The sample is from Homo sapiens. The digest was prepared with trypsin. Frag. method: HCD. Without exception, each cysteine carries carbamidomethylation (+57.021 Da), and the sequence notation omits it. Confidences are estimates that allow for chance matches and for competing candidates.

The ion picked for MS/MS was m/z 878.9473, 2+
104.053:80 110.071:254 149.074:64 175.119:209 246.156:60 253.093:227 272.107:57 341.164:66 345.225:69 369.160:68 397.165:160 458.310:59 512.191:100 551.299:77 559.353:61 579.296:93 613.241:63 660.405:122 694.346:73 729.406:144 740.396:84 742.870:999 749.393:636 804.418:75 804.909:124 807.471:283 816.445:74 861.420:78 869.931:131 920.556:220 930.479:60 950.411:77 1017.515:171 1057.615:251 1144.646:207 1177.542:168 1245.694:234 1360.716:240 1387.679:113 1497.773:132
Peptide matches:
  MQHDTSHLFTTLGLR [0.99]
Monoisotopic mass: 1755.8726 Da; Mass error: +4.2 ppm; Share of listed intensity explained: 62%; Bond coverage: 12 of 14; Protein: Disintegrin and metalloproteinase domain-containing protein 29 (ADAM29, Q9UKF5); Position in protein: 281-295; Organism: Homo sapiens; Stretches of unproven order: M1-Q2, G13-L14
Peak assignments:
ion	m/z
y13²⁺	749.393
y7	807.471
H immonium	110.071
y9	1057.615
y12	1360.716
y11	1245.694
internal HD	253.093
y8	920.556
y1	175.119
y10	1144.646
b3	397.165
y13	1497.773
precursor-H2O²⁺	869.931
y14-NH3²⁺	804.909
y6	660.405
b4	512.191
M immonium	104.053
b8	950.411
y14-H2O²⁺	804.418
y3	345.225
b5	613.241
y5	559.353
y4	458.310